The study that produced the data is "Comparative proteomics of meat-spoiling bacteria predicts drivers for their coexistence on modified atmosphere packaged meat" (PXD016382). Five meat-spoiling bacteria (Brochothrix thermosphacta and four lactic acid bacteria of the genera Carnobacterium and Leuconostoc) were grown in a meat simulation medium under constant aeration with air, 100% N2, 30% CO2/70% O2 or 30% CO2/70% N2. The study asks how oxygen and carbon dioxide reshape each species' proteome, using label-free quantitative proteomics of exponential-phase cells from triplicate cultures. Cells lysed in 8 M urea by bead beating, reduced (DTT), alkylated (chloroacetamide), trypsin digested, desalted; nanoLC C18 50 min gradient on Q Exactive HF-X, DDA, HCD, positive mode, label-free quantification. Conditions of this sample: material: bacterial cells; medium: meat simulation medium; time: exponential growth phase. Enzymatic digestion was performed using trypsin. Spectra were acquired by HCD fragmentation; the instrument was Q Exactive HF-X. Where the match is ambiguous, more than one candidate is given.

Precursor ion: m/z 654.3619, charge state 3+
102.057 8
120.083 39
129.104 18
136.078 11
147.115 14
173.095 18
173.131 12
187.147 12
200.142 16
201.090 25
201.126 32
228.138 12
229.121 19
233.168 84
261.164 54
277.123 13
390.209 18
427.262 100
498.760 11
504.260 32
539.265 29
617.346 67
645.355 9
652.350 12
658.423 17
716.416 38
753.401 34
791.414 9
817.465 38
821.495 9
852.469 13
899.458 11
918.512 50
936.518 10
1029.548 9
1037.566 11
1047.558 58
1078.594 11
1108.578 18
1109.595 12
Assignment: VGEAVKEGEPLVTIYSNR
Probability: 90%
Molecular formula: C86H141N23O29
Neutral mass: 1960.064 Da
Labelled peaks: 539.265 = y4, 652.350 = y5, 753.401 = y6, 852.469 = y7, 899.458 = b9, 498.760 = b10++, 1109.595 = b11, 129.104 = a2, 102.057 = immonium E, 136.078 = immonium Y